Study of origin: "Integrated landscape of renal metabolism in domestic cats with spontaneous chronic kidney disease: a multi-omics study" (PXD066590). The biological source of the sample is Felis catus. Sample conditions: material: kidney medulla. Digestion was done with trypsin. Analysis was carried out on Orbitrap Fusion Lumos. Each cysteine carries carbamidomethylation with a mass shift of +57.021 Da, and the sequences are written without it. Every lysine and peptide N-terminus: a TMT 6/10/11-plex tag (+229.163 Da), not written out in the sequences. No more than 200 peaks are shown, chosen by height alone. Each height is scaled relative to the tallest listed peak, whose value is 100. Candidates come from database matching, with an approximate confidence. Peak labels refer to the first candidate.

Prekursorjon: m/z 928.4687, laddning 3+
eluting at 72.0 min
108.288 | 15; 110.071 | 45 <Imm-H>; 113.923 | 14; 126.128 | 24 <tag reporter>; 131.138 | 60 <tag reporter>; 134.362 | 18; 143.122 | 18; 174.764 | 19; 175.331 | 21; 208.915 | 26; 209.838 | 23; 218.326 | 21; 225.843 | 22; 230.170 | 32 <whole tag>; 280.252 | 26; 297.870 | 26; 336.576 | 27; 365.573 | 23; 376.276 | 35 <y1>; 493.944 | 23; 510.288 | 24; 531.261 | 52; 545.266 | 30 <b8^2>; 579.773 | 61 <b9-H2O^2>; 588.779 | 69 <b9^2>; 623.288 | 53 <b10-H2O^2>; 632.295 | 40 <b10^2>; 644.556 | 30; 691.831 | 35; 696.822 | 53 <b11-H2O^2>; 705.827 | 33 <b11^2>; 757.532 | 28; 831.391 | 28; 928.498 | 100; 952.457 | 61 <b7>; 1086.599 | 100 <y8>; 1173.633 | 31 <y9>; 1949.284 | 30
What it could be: {"YDSNVSGHSSFVTSPAADNIEK": "90%"}
Modified residues: only the fixed ones; Precursor error: +1.0 ppm; Explained intensity: 53%; Cleavages seen: 8 of 21; From protein: OCIA domain-containing protein 1 (OCIAD1, A0ABI7W5U7); Measured neutral mass: 2782.384 Da; Order not fixed by the main ion series: Y1-G7, V12-T13, P15-E21